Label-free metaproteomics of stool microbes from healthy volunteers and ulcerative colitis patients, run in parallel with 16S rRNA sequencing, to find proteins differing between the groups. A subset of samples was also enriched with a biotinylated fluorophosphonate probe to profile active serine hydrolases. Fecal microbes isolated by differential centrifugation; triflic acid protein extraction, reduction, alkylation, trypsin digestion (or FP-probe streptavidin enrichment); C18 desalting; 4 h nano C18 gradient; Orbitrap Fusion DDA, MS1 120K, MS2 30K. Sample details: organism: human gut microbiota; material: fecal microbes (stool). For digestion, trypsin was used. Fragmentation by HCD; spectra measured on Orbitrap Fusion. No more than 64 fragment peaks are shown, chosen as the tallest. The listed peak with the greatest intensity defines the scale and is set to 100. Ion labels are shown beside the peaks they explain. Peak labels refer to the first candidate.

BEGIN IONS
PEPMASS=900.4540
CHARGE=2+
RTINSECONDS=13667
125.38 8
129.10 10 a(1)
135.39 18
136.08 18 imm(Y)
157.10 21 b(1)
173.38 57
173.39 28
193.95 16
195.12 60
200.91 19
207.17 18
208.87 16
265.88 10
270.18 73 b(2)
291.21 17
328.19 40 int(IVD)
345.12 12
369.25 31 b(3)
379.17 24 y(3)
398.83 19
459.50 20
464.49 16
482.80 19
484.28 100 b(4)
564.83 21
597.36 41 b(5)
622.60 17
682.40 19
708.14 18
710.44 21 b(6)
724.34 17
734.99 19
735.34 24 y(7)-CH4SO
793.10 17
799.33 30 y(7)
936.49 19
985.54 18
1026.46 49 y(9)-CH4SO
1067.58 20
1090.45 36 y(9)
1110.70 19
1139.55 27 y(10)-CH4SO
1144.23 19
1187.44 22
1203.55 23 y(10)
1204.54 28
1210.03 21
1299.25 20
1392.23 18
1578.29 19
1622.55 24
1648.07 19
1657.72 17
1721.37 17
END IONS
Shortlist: {"[Carbamyl]-LIVDLIYQSGFEGM[Oxidation]R": "fairly high, 90%"}
Modifications: carbamylation on the N-terminus and oxidation on M14
Elemental formula: C80H126N20O25S
Monoisotopic mass: 1798.8924 Da
Bonds covered: 8 of 14